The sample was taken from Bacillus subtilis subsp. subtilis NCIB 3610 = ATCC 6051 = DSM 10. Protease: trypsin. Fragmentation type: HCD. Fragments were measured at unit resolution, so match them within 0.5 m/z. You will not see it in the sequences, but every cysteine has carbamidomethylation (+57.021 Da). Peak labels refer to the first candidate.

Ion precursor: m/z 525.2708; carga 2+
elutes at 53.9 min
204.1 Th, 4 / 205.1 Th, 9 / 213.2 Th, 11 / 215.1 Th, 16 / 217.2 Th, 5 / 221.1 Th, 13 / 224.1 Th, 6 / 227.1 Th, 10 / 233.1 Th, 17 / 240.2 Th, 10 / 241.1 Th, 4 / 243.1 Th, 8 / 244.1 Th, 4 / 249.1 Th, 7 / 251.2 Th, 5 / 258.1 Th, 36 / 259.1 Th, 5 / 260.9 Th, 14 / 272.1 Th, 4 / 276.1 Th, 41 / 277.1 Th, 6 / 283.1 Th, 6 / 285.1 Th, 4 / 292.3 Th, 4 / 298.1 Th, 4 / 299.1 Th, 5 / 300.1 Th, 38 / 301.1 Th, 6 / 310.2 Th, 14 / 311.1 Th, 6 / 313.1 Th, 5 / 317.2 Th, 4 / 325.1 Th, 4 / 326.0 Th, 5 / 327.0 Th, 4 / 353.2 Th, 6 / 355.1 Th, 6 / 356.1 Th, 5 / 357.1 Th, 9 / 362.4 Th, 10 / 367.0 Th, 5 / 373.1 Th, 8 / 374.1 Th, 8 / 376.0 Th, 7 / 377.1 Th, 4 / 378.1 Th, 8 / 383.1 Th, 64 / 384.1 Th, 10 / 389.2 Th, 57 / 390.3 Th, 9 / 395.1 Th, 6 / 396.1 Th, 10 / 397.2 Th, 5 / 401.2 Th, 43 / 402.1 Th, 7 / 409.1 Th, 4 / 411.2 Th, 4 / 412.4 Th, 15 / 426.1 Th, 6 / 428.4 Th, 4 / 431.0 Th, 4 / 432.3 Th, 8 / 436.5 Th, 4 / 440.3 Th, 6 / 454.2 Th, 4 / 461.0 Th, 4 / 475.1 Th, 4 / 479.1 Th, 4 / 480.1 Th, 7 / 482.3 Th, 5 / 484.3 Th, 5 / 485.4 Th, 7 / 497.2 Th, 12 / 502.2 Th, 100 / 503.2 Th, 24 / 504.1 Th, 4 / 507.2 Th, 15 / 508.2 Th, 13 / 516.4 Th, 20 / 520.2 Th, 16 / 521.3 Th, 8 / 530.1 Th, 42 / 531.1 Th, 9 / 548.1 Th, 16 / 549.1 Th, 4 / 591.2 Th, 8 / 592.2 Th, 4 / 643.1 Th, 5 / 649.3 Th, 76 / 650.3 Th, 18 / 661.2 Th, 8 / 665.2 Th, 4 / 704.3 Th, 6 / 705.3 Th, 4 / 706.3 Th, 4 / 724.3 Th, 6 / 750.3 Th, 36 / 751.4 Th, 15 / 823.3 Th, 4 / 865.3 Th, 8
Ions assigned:
y2: 276.1
y3: 389.2
y4: 502.2
y5: 649.3
y6: 750.3
b3: 300.1
b4: 401.2
b5: 548.1
b6: 661.2
y2-H2O: 258.1
y4-H2O: 484.3
b3-NH3: 283.1
b4-H2O: 383.1
b5-H2O: 530.1
a3: 272.1
a5: 520.2
precursor-H2O²⁺: 516.4
y3 M+1: 390.3
b4 M+1: 402.1
y4 M+1: 503.2
b5 M+1: 549.1
y5 M+1: 650.3
y6 M+1: 751.4
Ranked matches:
1. (pyro)-QGMTFLLEK 99%
Chemical formula: C48H76N10O14S | Matched intensity: 56% | Bond coverage: 5 of 8 | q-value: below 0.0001